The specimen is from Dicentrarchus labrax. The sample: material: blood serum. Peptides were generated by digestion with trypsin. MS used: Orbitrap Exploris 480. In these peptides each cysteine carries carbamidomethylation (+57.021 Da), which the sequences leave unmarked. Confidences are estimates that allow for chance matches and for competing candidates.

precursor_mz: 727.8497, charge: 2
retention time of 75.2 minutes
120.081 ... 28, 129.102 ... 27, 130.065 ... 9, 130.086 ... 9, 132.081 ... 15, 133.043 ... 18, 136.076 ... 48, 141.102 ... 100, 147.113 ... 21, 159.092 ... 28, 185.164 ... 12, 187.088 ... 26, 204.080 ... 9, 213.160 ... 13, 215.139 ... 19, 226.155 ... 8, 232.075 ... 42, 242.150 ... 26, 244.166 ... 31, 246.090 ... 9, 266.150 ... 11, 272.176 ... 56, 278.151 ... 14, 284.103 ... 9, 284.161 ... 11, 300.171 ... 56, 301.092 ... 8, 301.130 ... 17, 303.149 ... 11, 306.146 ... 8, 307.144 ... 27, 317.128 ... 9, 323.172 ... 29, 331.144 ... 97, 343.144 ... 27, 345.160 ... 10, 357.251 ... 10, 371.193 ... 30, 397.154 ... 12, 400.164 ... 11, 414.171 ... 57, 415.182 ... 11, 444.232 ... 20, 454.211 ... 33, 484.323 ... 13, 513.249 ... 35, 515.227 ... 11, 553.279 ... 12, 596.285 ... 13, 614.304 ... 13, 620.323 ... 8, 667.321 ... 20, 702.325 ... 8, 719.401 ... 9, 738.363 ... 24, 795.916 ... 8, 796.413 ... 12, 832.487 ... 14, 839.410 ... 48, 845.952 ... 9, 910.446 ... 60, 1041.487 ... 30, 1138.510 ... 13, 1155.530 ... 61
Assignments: 147.113 y1+ | 307.144 y2+ | 454.211 y3+ | 553.279 y4+ | 667.321 y5+ | 738.363 y6+ | 839.410 y7+ | 910.446 y8+ | 1041.487 y9+ | 1155.530 y10+ | 300.171 b2+ | 129.102 y1-H2O+ | 130.086 y1-NH3+ | 1138.510 y10-NH3+ | 272.176 a2+ | 317.128 int. NMA | 120.081 F immonium | 133.043 C(cam) immonium | 159.092 W immonium
Best hit: LWNMATANVFCK [confident]
Modifications: only the fixed ones
Monoisotopic mass: 1453.6846 Da
Backbone bonds with an ion: 10 of 11
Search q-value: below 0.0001
From protein: trypsin (cfi, A0A8C4H1E1)
Position in protein: 180-191